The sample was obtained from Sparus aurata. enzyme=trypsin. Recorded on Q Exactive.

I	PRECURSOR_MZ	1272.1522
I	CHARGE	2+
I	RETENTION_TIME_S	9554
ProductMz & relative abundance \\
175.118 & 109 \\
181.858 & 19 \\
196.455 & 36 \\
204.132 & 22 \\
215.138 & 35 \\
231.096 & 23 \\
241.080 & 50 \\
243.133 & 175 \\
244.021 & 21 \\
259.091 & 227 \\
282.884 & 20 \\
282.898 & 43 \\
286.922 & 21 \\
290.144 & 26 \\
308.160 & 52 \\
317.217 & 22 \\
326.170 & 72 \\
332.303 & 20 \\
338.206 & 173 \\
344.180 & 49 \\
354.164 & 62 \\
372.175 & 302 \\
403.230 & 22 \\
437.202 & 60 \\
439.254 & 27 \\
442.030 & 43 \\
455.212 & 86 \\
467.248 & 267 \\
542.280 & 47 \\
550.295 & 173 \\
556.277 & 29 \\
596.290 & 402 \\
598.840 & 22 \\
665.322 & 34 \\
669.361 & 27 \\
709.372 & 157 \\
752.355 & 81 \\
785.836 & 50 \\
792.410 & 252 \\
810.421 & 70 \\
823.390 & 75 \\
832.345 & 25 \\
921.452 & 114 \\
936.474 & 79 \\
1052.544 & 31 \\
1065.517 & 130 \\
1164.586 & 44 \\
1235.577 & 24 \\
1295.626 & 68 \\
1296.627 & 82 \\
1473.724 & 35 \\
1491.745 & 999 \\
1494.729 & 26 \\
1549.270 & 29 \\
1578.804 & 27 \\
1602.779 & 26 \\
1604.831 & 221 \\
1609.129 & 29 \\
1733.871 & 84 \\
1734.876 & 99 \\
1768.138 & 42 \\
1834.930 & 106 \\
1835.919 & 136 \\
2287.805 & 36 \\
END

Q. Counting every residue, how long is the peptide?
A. 22 residues in total.

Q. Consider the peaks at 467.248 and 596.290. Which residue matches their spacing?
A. gap=129.042; residue=glutamate (E); residue mass=129.043

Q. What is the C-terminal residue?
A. That is arginine (R).

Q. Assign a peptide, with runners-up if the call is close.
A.
1. (pyro)-QILEELTELPVMVELASDFLDR 99%

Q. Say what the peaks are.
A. 175.118 (y1), 215.138 (LT internal), 231.096 (TE internal), 241.080 (EE-H2O internal), 243.133 (LE internal), 259.091 (EE internal), 290.144 (y2), 326.170 (ELT-H2O internal), 338.206 (b3), 344.180 (ELT internal), 354.164 (LEE-H2O internal), 372.175 (LEE internal), 403.230 (y3), 439.254 (a4), 467.248 (b4), 550.295 (y4), 556.277 (PVMVE internal), 596.290 (b5), 665.322 (y5), 669.361 (PVMVEL internal), 709.372 (b6), 752.355 (y6), 792.410 (b7-H2O), 810.421 (b7), 823.390 (y7), 921.452 (b8-H2O), 936.474 (y8), 1052.544 (b9), 1065.517 (y9), 1164.586 (y10), 1295.626 (y11), 1296.627 (y11 M+1), 1473.724 (y13-H2O), 1491.745 (y13), 1604.831 (y14), 1733.871 (y15), 1734.876 (y15 M+1), 1834.930 (y16), 1835.919 (y16 M+1)

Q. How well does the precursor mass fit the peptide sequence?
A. Expected m/z 1272.1511; deviation +0.9 ppm.

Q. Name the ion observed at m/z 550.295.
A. m/z 550.295 is y4: the last 4 residues (FLDR), charge 1+.